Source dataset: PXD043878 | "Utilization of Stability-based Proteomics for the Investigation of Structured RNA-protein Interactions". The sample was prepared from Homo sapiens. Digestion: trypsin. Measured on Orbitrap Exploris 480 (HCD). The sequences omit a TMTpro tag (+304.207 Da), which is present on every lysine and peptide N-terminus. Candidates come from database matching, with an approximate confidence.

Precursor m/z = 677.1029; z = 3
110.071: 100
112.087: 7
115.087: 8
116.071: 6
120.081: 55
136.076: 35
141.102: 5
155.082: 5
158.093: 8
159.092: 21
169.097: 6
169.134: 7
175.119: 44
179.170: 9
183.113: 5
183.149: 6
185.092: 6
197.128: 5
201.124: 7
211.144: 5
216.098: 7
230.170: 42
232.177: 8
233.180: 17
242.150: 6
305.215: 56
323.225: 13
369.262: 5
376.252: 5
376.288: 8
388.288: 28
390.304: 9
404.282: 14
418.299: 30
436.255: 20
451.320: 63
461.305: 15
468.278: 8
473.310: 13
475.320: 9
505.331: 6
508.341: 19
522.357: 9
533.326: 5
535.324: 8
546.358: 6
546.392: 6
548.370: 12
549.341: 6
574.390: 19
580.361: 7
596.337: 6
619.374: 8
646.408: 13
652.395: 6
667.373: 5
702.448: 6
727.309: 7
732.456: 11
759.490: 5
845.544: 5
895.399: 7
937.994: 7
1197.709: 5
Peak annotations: intact tag (305.215); a1 (376.288); b1 (404.282); y1 (451.320); b2 (505.331); y2 (508.341); b3 (619.374); b4 (732.456); b5 (845.544)
Candidate: VTNLLMLKGK (fairly confident) / VTNILMLKGK (doubtful)
Modifications: only the fixed ones
Intensity explained: 21%
Backbone bonds with an ion: 7 of 9